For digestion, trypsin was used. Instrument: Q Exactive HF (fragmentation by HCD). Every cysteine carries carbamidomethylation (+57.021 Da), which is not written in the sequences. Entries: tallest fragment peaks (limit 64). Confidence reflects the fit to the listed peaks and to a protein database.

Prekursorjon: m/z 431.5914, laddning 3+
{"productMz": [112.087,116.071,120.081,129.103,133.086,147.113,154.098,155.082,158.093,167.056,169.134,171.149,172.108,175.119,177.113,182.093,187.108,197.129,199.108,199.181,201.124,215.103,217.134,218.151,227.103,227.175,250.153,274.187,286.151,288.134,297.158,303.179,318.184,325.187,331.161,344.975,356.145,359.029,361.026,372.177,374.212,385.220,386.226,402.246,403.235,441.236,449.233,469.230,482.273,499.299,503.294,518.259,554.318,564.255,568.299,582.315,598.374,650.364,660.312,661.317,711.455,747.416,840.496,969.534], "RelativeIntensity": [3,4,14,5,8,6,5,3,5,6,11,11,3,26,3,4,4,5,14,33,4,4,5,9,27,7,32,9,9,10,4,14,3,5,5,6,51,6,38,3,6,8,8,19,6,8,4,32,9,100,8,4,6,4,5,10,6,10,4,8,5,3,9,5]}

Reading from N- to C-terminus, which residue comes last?
That is arginine (R).

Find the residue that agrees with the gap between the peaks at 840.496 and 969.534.
The residue mass of glutamate (E) is 129.043, which matches the gap of 129.038.

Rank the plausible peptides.
LIPEELVPVQR
Estimated confidence: very high, 99%

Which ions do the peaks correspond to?
112.087: imm. R-NH3
158.093: y1-NH3
169.134: int. VP-CO
175.119: y1
197.129: int. VP
199.108: int. PE-CO
199.181: a2
227.103: int. PE
227.175: b2
250.153: y4^2+
286.151: y2-NH3
303.179: y2
325.187: int. PVQ
356.145: int. PEE
372.177: int. EEL
385.220: y3-NH3
402.246: y3
469.230: int. IPEE
482.273: y4-NH3
499.299: y4
554.318: a5
568.299: int. PEELV
582.315: b5
598.374: y5
711.455: y6
840.496: y7
969.534: y8